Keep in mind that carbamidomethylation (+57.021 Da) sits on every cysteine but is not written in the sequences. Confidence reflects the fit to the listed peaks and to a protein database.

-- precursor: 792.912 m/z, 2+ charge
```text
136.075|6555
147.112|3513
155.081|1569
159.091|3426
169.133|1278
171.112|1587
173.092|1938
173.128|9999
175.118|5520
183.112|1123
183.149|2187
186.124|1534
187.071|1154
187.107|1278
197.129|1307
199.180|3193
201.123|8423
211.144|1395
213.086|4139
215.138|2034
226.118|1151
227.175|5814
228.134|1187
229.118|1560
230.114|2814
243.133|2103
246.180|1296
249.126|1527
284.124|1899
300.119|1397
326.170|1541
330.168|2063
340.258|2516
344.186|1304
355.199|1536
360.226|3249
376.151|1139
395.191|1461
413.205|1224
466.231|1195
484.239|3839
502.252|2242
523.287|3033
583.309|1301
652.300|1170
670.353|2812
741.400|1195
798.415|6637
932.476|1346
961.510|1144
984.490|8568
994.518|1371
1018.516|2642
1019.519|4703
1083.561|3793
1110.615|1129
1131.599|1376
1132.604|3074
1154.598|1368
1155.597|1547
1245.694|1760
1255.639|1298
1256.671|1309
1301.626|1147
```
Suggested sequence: SLETAVWGAFYNVK
Chance of being right: 90%
Molecular formula: C75H109N17O21; Intensity explained: 55%; Cleavages seen: 12 of 13; Observed mass: 1583.809 Da; Residues whose order the peaks leave open: S1-L2
Marked peaks: 147.112 is y1, 246.180 is y2, 360.226 is y3, 523.287 is y4, 670.353 is y5, 741.400 is y6, 798.415 is y7, 984.490 is y8, 1083.561 is y9, 1154.598 is y10, 1255.639 is y11, 201.123 is b2, 330.168 is b3, 502.252 is b5, 183.112 is b2-H2O, 413.205 is b4-H2O, 484.239 is b5-H2O, 583.309 is b6-H2O, 173.128 is a2, 155.081 is internal TA-H2O, 171.112 is internal AV, 173.092 is internal TA, 215.138 is internal LE-CO, 243.133 is internal LE, 136.075 is imm. Y, 159.091 is imm. W, 1155.597 is y10 isotope

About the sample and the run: Digestion: trypsin. MS instrument: Orbitrap Fusion Lumos.